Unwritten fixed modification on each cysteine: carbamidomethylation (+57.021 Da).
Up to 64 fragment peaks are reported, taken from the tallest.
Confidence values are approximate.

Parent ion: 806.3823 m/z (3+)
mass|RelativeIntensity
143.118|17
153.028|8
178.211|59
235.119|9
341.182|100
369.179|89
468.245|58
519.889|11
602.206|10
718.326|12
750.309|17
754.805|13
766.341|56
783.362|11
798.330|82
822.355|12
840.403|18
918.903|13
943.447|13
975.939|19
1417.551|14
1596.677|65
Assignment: [Gln->pyro-Glu]-QSGIVLLQPHGM[Oxidation]EGMGPEHSSAR [45%] / [Gln->pyro-Glu]-QSGIVLLQPHGMEGM[Oxidation]GPEHSSAR [40%]
The site of the modification is ambiguous.
Protein: 2-oxoglutarate dehydrogenase, mitochondrial (LOC113495459, A0A7E5VP95)
Observed mass: 2416.125 Da
Ions assigned (first sequence):
- a4, 341.182
- b4, 369.179
- y15 2+, 798.330
- b5, 468.245
- y7-NH3, 766.341
- y8, 840.403
- y17 2+, 918.903
- y7, 783.362
- int(PH), 235.119

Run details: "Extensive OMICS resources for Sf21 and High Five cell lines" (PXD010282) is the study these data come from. Organisms in this study: Spodoptera frugiperda and Trichoplusia ni. Recorded for this sample: strain: High Five; material: cells; extract: tryptic peptides, high pH reversed-phase prefractionated; method: MaxQuant Andromeda peak list, HCD FTMS. Proteins were proteolysed with trypsin. Fragment m/z values are singly charged equivalents where a charge could be assigned, and as recorded otherwise.